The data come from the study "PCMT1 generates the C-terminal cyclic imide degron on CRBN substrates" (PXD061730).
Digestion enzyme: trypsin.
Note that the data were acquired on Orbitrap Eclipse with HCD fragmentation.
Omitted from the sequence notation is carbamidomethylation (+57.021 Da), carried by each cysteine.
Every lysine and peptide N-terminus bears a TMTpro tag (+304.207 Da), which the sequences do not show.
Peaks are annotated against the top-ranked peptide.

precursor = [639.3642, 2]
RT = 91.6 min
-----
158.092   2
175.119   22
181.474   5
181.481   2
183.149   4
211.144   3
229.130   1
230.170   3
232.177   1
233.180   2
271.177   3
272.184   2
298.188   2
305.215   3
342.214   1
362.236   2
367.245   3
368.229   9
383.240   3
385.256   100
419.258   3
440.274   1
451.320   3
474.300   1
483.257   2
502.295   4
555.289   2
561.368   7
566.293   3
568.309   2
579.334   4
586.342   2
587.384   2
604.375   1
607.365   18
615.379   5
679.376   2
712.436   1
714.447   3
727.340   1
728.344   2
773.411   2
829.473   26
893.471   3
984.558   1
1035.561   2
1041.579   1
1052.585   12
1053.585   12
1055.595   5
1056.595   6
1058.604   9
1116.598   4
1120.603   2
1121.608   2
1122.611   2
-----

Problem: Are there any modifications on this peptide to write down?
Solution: Affirmative: oxidation on M3.

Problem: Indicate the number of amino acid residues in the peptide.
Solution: Peptide length = 9 residues.

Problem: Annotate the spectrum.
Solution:
175.119: y1
385.256: y3
712.436: y6
362.236: b1
419.258: b2
566.293: b3
679.376: b4
893.471: b6
158.092: y1-NH3
271.177: y2-NH3
367.245: y3-H2O
368.229: y3-NH3
483.257: y4-NH3
502.295: b3-CH4SO
615.379: b4-CH4SO
714.447: b5-CH4SO
829.473: b6-CH4SO
607.365: prec-CH4SO^2
183.149: internal-PL-CO
211.144: internal-PL
305.215: tag ion

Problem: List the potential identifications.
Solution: GGM[Oxidation]IVDPLR - 99%

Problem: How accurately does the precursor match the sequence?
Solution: Against the calculated m/z of 639.3640, the error is +0.4 ppm.

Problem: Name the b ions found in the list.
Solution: b1, b2, b3, b4 and b6.

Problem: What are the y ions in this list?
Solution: y1, y3 and y6.